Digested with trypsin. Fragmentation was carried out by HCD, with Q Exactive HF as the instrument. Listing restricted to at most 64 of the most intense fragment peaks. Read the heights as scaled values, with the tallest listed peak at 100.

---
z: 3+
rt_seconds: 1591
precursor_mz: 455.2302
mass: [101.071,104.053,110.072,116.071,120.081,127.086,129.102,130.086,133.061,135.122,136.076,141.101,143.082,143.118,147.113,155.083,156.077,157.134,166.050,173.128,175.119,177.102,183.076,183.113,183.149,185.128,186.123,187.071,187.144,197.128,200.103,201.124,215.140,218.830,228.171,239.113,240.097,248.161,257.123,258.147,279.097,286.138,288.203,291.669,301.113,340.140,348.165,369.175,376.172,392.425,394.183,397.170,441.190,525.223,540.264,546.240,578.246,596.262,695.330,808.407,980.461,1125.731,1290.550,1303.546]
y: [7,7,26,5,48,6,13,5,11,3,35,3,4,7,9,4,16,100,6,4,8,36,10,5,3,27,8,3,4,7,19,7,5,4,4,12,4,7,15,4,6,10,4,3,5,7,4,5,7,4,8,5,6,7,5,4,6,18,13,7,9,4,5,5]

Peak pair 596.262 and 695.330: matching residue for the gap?
The gap amounts to 99.068; the matching residue is valine (V) at residue mass 99.068.

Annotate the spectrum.
156.077 y1
257.123 y2
394.183 y3
525.223 y4
596.262 y5
695.330 y6
348.165 y6 2+
808.407 y7
980.461 y9
185.128 b2
239.113 y2-H2O
376.172 y3-H2O
578.246 y5-H2O
157.134 a2
228.171 a3
200.103 int(AQ)
286.138 int(GDL)
301.113 int(QGD)
441.190 int(AMHT)
101.071 imm(Q)
104.053 imm(M)
110.072 imm(H)

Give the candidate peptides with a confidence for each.
AIAQGDLVAMHTH [very strong, 99%]

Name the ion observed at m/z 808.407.
m/z: 808.407 | Ion: y7 | Description: the last 7 residues (LVAMHTH), charge 1+

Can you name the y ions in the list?
y1, y2, y3, y4, y5, y6, y7 and y9.

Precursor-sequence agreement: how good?
The calculated m/z is 455.2311, so the error is -1.9 ppm.

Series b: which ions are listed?
b2.